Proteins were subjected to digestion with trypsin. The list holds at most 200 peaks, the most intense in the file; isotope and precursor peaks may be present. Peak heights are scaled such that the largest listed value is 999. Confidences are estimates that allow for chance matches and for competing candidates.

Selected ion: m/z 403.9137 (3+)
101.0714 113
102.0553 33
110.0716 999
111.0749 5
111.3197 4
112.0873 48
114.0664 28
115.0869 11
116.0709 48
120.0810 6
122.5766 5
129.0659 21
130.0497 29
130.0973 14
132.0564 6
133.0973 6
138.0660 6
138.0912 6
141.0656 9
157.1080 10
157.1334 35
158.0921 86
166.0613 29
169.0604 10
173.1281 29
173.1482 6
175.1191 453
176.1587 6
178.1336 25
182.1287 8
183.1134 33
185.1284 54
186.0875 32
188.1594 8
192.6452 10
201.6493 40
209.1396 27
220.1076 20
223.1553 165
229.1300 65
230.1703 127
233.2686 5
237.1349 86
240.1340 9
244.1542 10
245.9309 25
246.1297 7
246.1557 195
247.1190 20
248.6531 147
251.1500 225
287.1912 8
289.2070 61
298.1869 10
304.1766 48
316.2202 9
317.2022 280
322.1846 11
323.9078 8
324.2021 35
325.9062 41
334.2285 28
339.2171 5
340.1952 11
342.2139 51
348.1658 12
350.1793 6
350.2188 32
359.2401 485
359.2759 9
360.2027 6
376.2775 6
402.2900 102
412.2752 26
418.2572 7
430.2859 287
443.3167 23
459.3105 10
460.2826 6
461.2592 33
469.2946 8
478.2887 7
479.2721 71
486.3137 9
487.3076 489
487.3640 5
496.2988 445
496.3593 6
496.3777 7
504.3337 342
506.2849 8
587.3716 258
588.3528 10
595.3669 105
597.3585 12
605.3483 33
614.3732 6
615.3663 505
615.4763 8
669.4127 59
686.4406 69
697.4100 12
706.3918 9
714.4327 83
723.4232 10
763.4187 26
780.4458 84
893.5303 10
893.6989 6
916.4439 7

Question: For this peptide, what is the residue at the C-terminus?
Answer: Arginine [R].

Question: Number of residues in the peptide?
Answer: 9 amino acid residues.

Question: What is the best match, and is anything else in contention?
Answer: (tmt)-SIGQVHLAR 99%

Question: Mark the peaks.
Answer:
* 101.0714 = Q immonium
* 110.0716 = H immonium
* 111.0749 = H immonium isotope
* 112.0873 = R-NH3 immonium
* 157.1080 = y1-H2O
* 157.1334 = int. LA-CO
* 158.0921 = y1-NH3
* 175.1191 = y1
* 185.1284 = int. LA
* 186.0875 = int. GQ
* 209.1396 = int. VH-CO
* 223.1553 = int. HL-CO
* 229.1300 = y2-NH3
* 230.1703 = tag ion
* 237.1349 = int. VH
* 246.1557 = y2
* 248.6531 = y4 2+
* 251.1500 = int. HL
* 289.2070 = a1
* 298.1869 = y5 2+
* 317.2022 = b1
* 322.1846 = int. HLA
* 342.2139 = y3-NH3
* 350.2188 = int. VHL
* 359.2401 = y3
* 402.2900 = a2
* 412.2752 = b2-H2O
* 430.2859 = b2
* 459.3105 = a3
* 469.2946 = b3-H2O
* 478.2887 = y4-H2O
* 479.2721 = y4-NH3
* 487.3076 = b3
* 496.2988 = y4
* 587.3716 = a4
* 595.3669 = y5
* 597.3585 = b4-H2O
* 615.3663 = b4
* 686.4406 = a5
* 697.4100 = b5-NH3
* 706.3918 = y6-NH3
* 714.4327 = b5
* 723.4232 = y6
* 763.4187 = y7-NH3
* 780.4458 = y7
* 893.5303 = y8

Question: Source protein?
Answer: Atypical kinase COQ8A, mitochondrial (COQ8A, Q8NI60), residues 340 to 348.